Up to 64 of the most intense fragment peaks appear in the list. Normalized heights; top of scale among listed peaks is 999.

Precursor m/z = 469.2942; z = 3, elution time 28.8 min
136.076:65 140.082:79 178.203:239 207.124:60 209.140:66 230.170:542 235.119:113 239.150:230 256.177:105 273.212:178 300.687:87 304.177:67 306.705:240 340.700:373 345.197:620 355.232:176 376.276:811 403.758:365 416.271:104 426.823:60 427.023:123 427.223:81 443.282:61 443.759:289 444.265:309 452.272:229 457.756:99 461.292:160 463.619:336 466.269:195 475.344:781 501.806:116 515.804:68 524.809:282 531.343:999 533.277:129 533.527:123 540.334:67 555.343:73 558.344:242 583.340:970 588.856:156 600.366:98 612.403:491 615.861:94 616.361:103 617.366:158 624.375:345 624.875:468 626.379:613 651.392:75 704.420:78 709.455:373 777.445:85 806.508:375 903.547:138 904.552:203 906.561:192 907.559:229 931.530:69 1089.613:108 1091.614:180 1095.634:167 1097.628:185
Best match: (tmt)-DVRPPHVK(tmt)
Est. probability: 99%
PTMs: a TMT 6/10/11-plex tag on the N-terminus and a TMT 6/10/11-plex tag on K8 | Backbone bonds with an ion: 7 of 7 | Protein match: Acylcarnitine hydrolase (Ces2c, Q91WG0) | Residues the ladder does not order: none
Annotation: 531.343 = y7++, 583.340 = b3-NH3+, 376.276 = y1+, 475.344 = y2+, 345.197 = b1+, 230.170 = intact tag, 612.403 = y3+, 806.508 = y5+, 340.700 = b4-NH3++, 709.455 = y4+, 403.758 = y5++, 463.619 = p-NH3+++, 444.265 = b2+, 306.705 = y3++, 466.269 = b6++, 355.232 = y4++, 235.119 = int PH, 256.177 = int VR, 416.271 = a2+, 457.756 = b6-NH3++, 600.366 = b3+, 300.687 = b3++, 777.445 = b5-NH3+, 931.530 = b6+, 515.804 = b7++, 207.124 = int PH-CO

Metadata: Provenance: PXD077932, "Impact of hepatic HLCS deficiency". Derived from Mus musculus. The sample: run type: fraction series; material: liver; genotype: Hlcs floxed; time: 24 h fasted; tmt mix: eGFP-injected control and iCre-injected Hlcs liver knockout; fraction: 4. Proteins were digested with trypsin. Run on Orbitrap Fusion Lumos, fragmented with HCD.